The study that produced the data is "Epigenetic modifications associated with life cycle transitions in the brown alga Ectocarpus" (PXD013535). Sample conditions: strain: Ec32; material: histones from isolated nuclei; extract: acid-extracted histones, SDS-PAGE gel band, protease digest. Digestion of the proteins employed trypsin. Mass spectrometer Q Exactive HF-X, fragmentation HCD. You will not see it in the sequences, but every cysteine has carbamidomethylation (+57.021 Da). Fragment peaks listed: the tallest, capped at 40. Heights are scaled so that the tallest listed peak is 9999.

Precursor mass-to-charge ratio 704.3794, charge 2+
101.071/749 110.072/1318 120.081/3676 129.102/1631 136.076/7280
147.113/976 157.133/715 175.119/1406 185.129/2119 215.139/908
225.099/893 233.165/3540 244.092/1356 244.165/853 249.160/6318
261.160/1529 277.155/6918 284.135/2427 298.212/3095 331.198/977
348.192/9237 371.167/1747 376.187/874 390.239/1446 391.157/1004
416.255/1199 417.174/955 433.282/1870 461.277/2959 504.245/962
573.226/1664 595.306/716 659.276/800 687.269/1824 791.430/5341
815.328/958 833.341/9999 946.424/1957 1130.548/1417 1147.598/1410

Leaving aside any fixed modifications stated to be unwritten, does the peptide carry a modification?
Nope.

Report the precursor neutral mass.
1406.744 Da [(m/z − 1.00728) × 2].

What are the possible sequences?
LFDQLPVTYSPK
Assignment confidence: 0.99

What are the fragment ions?
101.07 = Imm-Q | 120.08 = Imm-F | 129.10 = y1-H2O | 136.08 = Imm-Y | 147.11 = y1 | 233.17 = a2 | 244.17 = y2 | 261.16 = b2 | 331.20 = y3 | 348.19 = a3 | 376.19 = b3 | 504.25 = b4 | 595.31 = y5 | 791.43 = y7 | 1147.60 = y10

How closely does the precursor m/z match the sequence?
The calculated m/z is 704.3796, so the error is -0.2 ppm.

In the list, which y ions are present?
y1, y2, y3, y5, y7 and y10.

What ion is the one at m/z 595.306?
m/z 595.306 is y5: the last 5 residues (TYSPK), charge 1+.